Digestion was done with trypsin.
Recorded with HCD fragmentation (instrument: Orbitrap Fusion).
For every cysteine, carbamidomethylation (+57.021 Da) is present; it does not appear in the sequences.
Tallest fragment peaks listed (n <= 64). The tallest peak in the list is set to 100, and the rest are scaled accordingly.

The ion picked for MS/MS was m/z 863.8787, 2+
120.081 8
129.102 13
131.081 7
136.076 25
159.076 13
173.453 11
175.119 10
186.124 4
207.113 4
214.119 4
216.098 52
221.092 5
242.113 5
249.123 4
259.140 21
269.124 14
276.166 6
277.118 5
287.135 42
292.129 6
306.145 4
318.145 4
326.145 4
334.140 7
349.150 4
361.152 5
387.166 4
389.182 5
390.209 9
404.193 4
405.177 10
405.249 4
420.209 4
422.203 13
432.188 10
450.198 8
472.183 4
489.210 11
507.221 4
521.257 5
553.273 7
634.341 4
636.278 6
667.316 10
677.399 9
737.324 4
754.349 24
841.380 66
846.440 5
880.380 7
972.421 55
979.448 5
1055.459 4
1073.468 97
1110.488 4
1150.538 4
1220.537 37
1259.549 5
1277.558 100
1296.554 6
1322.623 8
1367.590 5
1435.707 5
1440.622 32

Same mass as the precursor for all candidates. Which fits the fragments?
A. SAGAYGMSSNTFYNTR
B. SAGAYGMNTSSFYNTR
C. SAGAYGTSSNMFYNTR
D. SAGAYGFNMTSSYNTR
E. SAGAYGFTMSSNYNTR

E. Ion matches (b and y): 12 for A, 12 for B, 12 for C, 13 for D and 17 for E.

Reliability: 0.99
Peak labels: 120.081 -> imm. F | 131.081 -> a2 | 136.076 -> imm. Y | 159.076 -> b2 | 175.119 -> y1 | 216.098 -> b3 | 221.092 -> YG internal | 249.123 -> FT internal | 259.140 -> y2-NH3 | 269.124 -> b4-H2O | 276.166 -> y2 | 287.135 -> b4 | 292.129 -> GAY internal | 306.145 -> GFT internal | 349.150 -> GAYG internal | 390.209 -> y3 | 422.203 -> a5 | 432.188 -> b5-H2O | 450.198 -> b5 | 489.210 -> b6-H2O | 507.221 -> b6 | 553.273 -> y4 | 636.278 -> b7-H2O | 667.316 -> y5 | 737.324 -> b8-H2O | 754.349 -> y6 | 841.380 -> y7 | 972.421 -> y8 | 1055.459 -> y9-H2O | 1073.468 -> y9 | 1220.537 -> y10 | 1259.549 -> y11-H2O | 1277.558 -> y11 | 1440.622 -> y12
Likely interfering peptide: NVM[Oxidation]AGEMVEFENGER (2+, m/z 864.37): 214.119 -> b2 | 361.152 -> b3 | 880.380 -> y7 | 979.448 -> y8 | 1110.488 -> y9 | 1296.554 -> y11 | 1367.590 -> y12